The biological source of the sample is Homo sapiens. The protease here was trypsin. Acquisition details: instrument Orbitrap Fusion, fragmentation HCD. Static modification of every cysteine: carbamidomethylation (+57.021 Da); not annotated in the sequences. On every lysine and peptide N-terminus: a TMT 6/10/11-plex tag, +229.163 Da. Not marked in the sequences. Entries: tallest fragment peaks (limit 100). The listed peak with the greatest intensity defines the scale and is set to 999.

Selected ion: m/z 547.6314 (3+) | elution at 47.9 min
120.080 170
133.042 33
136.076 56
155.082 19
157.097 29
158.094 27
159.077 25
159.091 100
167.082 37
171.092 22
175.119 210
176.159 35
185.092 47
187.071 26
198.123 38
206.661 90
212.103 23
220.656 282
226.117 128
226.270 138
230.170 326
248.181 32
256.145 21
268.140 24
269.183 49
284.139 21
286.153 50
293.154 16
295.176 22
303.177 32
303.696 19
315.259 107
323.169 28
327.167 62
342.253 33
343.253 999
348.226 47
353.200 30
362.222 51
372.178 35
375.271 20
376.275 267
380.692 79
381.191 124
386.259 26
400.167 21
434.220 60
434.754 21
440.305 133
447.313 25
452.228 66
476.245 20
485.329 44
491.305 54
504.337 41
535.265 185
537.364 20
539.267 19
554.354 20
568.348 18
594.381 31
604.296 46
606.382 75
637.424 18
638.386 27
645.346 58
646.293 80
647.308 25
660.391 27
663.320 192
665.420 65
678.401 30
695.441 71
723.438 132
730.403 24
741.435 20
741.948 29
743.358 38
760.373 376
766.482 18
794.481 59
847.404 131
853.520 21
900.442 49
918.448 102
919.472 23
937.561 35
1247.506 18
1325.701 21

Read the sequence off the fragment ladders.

Neutral mass 1639.872 Da (precursor m/z 547.6314, 3+).

y series, read from the C-terminus, beginning at water plus a proton (19.018):
y1 175.119: +156.101 = R
y2 303.177: +128.058 = Q
y3 434.220: +131.043 = M
y4 535.265: +101.045 = T
y5 663.320: +128.055 = Q
y6 760.373: +97.053 = P
y7 847.404: +87.031 = S
y8 918.448: +71.044 = A
The whole peptide (MH+) lies 722.43 above the last y ion, matching a gap that this step does not resolve

b ladder, starting at 1.007 for a proton, read from the N-terminus:
b1 343.253: +342.246 = L/I with the terminal +229.16
b2 440.305: +97.052 = P
b3 537.364: +97.059 = P
b4 723.438: +186.074 = W
b5 794.481: +71.043 = A

Matched to LPPWASPQTMQR, 1639.871 Da calc. Telling L from I takes more than these masses.

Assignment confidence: 99%
Annotation:
ion	m/z
SP-CO internal	157.097
y1-NH3	158.094
AS internal	159.077
immonium W	159.091
SP-H2O internal	167.082
y1	175.119
SP internal	185.092
PQ-CO internal	198.123
PQ internal	226.117
whole tag	230.170
PW-CO internal	256.145
y4++	268.140
PW internal	284.139
y2-NH3	286.153
y2	303.177
a1	315.259
PQT internal	327.167
b1	343.253
y6-NH3++	372.178
y6++	380.692
PPW internal	381.191
y3	434.220
b2	440.305
PPWA internal	452.228
y4	535.265
b3	537.364
y5-NH3	646.293
y5	663.320
a4	695.441
b4	723.438
y6-NH3	743.358
y6	760.373
a5	766.482
b5	794.481
y7	847.404
y8-H2O	900.442
y8	918.448